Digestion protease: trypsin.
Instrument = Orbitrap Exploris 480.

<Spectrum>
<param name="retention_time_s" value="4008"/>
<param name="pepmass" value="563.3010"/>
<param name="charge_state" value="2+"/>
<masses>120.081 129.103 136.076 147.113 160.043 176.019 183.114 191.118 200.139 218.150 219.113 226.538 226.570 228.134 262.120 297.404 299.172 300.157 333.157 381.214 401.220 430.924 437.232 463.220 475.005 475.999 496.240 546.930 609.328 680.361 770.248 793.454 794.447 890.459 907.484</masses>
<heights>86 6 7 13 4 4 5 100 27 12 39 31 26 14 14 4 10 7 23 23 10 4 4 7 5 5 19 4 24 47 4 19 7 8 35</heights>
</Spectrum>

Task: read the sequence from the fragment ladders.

The 2+ precursor at m/z 563.3010 corresponds to a neutral mass of 1124.587 Da.

y ions, from the C-terminus, starting at water plus a proton (19.018):
y1 147.113: +128.095 = K
y2 218.150: +71.037 = A
y3 381.214: +163.064 = Y
y4 496.240: +115.026 = D
y5 609.328: +113.088 = L/I
y6 680.361: +71.033 = A
y7 793.454: +113.093 = L/I
y8 907.484: +114.030 = N
How far from the last y ion to MH+? 218.11 = a gap consistent with A + F

b series, read from the N-terminus, starting from a proton (1.007):
b2 219.113: +218.106 = a gap consistent with A + F
b3 333.157: +114.044 = N

What the steps support is [218.106]NLALDYAK; they leave the rest open. Mass does not tell L from I, so L stands for either.

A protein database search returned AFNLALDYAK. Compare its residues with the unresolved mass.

218.106 = AF (calculated 218.106)
The peptide's calculated mass is 1124.587 Da.

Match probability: 99%
Fragment annotation:
191.118 → a2
120.081 → imm(F)
680.361 → y6
219.113 → b2
907.484 → y8
200.139 → y2-H2O
609.328 → y5
333.157 → b3
381.214 → y3
496.240 → y4
793.454 → y7
262.120 → FN internal
228.134 → NL internal
147.113 → y1
218.150 → y2
299.172 → NLA internal
890.459 → y8-NH3
136.076 → imm(Y)
300.157 → ALD internal
463.220 → ALDY internal
129.103 → y1-H2O